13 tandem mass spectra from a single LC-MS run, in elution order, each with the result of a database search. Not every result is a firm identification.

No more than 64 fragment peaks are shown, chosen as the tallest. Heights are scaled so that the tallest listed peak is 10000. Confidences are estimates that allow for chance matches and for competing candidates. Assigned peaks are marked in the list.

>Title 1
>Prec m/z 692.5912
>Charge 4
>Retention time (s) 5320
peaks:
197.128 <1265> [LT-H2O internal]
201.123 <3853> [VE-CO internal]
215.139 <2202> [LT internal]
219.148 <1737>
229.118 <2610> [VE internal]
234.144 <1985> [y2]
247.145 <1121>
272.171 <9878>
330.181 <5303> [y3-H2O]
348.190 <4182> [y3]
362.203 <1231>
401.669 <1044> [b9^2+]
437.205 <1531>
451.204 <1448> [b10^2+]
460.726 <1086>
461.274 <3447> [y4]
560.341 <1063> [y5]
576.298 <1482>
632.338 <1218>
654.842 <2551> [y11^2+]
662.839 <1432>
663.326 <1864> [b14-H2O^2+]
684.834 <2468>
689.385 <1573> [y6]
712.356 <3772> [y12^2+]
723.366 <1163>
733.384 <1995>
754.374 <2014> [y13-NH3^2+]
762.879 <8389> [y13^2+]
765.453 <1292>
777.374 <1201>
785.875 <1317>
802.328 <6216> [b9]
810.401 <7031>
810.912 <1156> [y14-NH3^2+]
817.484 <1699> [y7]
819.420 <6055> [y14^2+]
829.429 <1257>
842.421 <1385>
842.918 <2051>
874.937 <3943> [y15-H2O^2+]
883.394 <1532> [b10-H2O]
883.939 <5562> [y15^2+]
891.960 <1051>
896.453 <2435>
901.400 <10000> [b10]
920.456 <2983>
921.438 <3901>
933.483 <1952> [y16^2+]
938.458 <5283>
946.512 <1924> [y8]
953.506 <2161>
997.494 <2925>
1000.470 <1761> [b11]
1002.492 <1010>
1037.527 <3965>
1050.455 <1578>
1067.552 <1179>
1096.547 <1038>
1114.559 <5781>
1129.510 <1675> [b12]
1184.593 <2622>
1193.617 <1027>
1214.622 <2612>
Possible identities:
1. GGSGGNKEDVVELTDTNFEKEVLNSK picked at isotope +1, probability 99%
Elemental formula: C116H188N32O46 | Bonds covered: 14 of 25

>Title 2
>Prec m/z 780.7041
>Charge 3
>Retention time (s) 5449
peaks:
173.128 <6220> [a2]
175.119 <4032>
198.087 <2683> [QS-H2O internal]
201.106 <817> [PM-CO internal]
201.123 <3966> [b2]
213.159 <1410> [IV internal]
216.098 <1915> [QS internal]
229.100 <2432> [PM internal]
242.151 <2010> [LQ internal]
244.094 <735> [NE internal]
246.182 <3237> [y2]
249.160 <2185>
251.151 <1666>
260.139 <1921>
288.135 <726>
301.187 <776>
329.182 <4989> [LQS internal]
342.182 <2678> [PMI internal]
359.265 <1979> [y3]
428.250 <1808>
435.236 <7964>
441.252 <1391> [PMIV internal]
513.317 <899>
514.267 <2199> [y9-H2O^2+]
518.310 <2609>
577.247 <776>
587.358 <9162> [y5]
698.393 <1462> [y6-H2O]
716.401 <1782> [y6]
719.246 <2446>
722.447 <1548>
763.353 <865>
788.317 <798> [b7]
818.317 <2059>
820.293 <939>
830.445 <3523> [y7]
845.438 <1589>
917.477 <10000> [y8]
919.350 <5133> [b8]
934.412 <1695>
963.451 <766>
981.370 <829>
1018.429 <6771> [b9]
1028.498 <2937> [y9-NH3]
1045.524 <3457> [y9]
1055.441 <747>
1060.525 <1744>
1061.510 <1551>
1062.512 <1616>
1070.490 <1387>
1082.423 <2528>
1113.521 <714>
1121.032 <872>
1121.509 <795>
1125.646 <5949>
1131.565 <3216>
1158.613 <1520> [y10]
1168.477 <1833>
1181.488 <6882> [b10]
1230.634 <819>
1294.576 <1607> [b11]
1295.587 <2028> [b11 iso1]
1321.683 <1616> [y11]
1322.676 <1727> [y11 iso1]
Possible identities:
1. VTGDYDHMVYLQSNEPMIVK picked at isotope +1, probability 90%
Elemental formula: C103H159N25O33S2 | Bonds covered: 12 of 19

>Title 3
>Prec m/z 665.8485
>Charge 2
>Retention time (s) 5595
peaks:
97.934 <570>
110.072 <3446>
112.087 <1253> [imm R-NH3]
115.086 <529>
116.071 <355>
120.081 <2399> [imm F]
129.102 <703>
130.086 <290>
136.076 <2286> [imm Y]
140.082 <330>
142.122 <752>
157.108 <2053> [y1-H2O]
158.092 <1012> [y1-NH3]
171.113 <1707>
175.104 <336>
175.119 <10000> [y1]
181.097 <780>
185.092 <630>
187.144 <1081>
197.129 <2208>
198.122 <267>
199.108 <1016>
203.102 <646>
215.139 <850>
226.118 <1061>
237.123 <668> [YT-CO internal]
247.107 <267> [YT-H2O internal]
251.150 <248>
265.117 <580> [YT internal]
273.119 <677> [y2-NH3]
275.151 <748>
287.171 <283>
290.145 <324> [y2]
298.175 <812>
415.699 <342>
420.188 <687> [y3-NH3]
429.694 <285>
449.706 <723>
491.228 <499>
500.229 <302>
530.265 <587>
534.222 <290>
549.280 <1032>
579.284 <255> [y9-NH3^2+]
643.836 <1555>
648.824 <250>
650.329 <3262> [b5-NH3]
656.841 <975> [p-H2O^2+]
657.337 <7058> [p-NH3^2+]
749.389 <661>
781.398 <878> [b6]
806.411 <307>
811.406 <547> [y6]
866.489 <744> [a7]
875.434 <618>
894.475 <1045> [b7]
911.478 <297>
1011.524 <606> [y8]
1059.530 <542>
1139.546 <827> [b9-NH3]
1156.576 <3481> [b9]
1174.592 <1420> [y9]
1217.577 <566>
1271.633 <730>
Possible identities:
1. RYTVFNLFDR, probability 75%

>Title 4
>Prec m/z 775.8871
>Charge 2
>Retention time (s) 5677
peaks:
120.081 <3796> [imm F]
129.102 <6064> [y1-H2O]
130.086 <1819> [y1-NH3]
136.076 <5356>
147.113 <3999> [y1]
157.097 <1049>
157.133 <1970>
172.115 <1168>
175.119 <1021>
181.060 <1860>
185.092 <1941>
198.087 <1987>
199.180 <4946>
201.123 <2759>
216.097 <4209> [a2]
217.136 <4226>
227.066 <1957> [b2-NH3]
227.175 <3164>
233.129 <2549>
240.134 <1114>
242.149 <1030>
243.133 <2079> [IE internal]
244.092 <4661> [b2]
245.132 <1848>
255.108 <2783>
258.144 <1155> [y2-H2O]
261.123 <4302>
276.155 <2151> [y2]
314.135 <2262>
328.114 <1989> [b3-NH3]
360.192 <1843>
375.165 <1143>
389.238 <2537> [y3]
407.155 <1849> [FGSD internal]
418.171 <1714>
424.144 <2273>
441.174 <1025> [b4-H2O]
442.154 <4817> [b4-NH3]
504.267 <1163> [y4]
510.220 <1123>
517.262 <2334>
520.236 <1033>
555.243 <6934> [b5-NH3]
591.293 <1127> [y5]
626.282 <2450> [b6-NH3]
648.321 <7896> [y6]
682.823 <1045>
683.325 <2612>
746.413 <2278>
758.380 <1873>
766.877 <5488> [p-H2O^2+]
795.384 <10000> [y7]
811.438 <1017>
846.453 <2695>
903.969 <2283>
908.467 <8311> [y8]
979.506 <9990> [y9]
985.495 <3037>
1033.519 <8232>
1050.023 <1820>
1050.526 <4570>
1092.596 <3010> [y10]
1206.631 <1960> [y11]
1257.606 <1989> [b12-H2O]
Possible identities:
1. QDTNLALFGSDIEK, probability 99%
Elemental formula: C67H107N17O25 | Bonds covered: 12 of 13

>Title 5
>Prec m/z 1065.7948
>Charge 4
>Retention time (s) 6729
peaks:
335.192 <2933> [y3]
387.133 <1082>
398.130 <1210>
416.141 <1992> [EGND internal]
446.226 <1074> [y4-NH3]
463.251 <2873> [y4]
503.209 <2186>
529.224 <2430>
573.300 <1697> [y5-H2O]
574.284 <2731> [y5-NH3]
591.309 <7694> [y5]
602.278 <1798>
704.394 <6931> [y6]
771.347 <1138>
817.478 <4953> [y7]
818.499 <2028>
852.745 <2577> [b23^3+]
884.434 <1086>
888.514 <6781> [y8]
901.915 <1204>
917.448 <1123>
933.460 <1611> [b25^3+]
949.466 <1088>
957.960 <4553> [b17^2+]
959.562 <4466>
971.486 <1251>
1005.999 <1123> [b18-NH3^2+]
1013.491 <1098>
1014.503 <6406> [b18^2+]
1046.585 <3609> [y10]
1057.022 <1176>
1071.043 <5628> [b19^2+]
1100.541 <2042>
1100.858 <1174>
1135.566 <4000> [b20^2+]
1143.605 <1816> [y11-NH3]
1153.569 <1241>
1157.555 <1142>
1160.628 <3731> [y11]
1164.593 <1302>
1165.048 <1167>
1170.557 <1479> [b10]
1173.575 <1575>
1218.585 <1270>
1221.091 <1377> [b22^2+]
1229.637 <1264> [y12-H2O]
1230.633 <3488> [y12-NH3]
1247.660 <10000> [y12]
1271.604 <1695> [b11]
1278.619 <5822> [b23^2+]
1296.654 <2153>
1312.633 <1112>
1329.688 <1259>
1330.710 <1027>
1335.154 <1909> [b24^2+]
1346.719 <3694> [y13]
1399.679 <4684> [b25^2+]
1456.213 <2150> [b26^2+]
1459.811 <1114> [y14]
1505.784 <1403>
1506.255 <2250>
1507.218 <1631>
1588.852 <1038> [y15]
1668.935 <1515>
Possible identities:
1. MRPGVIC[+57.0215]NNQTGTKDEIIIEGNDIELVSNSAALIQQSTK picked at isotope +3, probability 99%
Elemental formula: C178H302N52O64S2 | Bonds covered: 20 of 38

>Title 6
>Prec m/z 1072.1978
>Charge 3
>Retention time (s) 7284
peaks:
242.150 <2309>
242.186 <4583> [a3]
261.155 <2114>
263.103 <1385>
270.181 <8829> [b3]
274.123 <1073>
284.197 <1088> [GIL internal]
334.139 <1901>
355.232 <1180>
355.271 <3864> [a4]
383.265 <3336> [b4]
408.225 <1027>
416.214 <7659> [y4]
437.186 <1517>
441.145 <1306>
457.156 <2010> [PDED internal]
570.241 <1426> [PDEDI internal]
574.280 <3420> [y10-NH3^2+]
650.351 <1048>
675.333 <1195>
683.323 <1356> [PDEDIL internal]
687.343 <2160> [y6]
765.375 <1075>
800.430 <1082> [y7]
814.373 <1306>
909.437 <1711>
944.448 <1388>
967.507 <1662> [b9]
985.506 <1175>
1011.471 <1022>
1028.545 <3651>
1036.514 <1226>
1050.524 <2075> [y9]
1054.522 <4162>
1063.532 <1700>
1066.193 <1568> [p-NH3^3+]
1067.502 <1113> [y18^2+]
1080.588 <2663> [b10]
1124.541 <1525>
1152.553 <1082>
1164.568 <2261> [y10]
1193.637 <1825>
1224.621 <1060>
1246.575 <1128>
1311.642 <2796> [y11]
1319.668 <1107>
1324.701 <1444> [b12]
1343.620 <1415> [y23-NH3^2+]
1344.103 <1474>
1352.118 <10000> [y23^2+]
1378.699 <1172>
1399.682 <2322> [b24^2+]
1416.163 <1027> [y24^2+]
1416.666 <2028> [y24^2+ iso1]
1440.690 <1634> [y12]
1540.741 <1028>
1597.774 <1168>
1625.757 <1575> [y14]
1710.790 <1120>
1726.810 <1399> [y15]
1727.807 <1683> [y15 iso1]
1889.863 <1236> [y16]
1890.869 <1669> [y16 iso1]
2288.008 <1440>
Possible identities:
1. VGILKPDEDILMYTGQEFNSYIRDPDGK picked at isotope +1, probability 99%
Elemental formula: C143H221N35O47S | Bonds covered: 15 of 27

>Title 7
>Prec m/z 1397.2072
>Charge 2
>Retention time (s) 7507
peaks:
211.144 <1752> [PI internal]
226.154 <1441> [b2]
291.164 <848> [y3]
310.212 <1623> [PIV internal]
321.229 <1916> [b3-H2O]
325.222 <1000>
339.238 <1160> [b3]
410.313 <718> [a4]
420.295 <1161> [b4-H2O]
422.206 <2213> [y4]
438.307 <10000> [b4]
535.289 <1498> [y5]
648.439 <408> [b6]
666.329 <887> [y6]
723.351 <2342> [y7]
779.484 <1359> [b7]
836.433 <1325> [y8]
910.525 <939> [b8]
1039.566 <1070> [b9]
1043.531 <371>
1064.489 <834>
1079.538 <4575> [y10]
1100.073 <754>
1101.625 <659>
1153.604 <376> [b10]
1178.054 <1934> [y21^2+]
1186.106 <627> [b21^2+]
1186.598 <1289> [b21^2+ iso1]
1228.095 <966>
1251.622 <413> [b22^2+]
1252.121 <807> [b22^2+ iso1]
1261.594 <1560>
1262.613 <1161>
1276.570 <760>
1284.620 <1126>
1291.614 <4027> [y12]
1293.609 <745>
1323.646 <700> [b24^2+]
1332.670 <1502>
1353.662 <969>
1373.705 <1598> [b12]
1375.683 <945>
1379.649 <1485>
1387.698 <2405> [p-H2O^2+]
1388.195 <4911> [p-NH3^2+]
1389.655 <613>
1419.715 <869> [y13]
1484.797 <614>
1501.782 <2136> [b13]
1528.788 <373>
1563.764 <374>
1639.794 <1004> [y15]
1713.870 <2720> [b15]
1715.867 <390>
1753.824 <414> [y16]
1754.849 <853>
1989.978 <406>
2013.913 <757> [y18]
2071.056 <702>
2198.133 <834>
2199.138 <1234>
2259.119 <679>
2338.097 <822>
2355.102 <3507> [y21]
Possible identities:
1. KPIVPLMMENGYKPDGWLGMIMGSK picked at isotope +1, probability 99%
Elemental formula: C126H202N30O33S4 | Bonds covered: 18 of 24

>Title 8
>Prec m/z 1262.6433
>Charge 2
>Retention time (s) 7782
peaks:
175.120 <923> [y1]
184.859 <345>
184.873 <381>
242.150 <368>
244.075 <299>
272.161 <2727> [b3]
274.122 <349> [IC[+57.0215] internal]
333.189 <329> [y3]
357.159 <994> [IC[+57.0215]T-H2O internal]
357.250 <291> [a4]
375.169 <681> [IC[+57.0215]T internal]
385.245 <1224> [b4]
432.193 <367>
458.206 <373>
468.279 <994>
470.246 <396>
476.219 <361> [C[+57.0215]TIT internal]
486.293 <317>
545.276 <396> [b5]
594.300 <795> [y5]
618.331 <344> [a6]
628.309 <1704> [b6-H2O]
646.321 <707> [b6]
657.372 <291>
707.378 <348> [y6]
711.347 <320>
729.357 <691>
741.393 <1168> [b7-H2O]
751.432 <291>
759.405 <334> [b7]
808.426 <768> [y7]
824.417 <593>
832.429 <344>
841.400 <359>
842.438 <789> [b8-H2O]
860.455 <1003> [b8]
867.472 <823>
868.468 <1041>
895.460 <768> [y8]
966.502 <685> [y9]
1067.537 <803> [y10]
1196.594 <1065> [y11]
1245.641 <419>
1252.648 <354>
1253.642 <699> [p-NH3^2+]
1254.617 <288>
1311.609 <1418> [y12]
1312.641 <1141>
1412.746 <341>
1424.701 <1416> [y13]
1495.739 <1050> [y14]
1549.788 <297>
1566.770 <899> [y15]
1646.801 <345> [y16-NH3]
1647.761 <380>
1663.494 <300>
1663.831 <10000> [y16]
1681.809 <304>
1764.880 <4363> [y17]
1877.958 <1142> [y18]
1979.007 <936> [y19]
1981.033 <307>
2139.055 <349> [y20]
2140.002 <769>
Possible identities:
1. TGIIC[+57.0215]TITPAAIDETASTLNFASR picked at isotope +1, probability 99%
Elemental formula: C108H179N29O38S | Bonds covered: 19 of 23

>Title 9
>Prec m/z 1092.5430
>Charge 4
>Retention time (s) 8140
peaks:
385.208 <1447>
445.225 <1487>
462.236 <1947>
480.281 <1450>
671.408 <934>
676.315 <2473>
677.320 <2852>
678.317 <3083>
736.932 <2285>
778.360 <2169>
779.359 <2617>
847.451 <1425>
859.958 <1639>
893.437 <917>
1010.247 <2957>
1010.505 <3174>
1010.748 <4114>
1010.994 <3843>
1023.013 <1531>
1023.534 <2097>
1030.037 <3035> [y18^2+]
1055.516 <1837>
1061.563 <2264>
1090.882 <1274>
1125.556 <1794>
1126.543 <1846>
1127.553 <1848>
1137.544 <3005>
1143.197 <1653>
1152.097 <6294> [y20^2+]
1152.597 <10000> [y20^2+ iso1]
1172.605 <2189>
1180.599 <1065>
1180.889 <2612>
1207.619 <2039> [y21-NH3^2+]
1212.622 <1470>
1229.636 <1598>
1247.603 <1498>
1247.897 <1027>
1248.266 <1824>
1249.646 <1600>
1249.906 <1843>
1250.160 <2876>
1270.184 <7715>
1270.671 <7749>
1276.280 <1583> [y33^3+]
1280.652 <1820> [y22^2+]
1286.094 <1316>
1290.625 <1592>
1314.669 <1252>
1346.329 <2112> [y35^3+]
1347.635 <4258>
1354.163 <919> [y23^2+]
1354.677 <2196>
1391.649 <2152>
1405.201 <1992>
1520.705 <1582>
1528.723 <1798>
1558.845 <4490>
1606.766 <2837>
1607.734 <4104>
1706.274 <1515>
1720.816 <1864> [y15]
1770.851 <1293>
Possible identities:
1. LDVPLSSILQDEDMTFEQPFPLKDSGHNSTLTC[+57.0215]QFILK picked at isotope +3, probability 50%

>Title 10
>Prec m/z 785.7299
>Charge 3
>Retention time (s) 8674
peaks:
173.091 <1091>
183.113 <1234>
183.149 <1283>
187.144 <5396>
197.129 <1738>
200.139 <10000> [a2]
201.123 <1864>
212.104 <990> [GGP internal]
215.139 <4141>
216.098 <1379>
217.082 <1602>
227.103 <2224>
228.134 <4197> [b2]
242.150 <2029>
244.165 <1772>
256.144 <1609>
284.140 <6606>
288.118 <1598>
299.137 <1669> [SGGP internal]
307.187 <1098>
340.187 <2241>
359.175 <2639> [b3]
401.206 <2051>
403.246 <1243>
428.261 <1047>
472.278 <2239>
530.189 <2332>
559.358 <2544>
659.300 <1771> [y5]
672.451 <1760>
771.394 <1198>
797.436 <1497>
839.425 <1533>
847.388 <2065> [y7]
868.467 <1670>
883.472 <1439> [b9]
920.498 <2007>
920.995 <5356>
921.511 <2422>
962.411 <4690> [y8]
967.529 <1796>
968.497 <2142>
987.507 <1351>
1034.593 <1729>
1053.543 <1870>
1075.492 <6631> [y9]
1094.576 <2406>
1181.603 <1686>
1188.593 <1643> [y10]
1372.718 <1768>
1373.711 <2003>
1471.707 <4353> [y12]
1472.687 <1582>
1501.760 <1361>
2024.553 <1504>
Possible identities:
1. NIMLSGGPLPWILDTSGYYEK picked at isotope +1, probability 90%
Elemental formula: C109H164N24O32S | Bonds covered: 8 of 20

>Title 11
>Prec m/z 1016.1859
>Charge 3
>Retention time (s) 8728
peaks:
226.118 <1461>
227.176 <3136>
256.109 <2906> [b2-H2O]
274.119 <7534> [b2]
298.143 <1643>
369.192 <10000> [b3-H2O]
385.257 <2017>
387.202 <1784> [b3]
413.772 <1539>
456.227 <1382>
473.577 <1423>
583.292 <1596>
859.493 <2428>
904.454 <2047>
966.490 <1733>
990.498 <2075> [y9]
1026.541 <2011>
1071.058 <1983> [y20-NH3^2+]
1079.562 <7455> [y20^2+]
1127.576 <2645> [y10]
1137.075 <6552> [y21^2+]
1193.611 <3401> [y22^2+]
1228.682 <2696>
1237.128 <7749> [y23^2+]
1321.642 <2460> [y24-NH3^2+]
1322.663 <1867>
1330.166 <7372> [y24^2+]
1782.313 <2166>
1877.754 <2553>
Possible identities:
1. WSIWSLDGGLQTFADKLHNSLNQMGVK picked at isotope +1, probability 90%
Elemental formula: C137H209N37O40S | Bonds covered: 8 of 26

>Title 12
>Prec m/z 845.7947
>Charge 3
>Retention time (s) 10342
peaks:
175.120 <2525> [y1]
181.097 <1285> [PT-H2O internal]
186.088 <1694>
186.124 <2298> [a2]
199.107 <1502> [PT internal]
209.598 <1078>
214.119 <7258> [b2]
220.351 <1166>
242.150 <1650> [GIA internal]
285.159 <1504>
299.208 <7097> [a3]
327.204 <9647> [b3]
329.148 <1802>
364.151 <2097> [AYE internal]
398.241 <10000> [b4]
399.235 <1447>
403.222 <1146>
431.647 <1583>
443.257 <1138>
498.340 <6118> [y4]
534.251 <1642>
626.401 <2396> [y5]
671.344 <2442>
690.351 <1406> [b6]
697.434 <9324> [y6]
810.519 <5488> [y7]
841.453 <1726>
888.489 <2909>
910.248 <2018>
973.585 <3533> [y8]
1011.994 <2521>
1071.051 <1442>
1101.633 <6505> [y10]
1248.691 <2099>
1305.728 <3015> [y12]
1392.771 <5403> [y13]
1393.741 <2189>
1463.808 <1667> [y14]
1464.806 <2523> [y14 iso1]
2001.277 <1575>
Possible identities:
1. [+43.0058]-IGIAYEAPTLASGFGAYLAQPLLR, probability 90%
Elemental formula: C118H183N29O33 | Bonds covered: 14 of 23

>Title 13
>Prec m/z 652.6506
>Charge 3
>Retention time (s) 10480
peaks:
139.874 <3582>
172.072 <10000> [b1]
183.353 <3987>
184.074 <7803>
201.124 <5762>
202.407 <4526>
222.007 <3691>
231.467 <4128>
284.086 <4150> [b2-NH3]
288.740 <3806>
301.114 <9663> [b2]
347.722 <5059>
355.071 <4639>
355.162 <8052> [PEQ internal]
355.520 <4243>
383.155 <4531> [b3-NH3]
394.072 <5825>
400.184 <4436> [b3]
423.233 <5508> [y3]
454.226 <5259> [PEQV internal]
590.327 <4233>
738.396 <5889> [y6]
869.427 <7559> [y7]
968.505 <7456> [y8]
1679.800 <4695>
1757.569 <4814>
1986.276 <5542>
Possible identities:
1. [+43.0058]-QEVFSPEQVMAMLFTR, probability 40%

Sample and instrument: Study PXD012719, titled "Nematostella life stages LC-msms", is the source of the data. Species: Nematostella vectensis. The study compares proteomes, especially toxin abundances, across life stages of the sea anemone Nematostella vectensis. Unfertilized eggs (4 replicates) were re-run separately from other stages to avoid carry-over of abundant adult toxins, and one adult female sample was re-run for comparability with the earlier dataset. Protein digestion was performed with trypsin. Tandem mass spectra were obtained on Q Exactive by means of HCD fragmentation.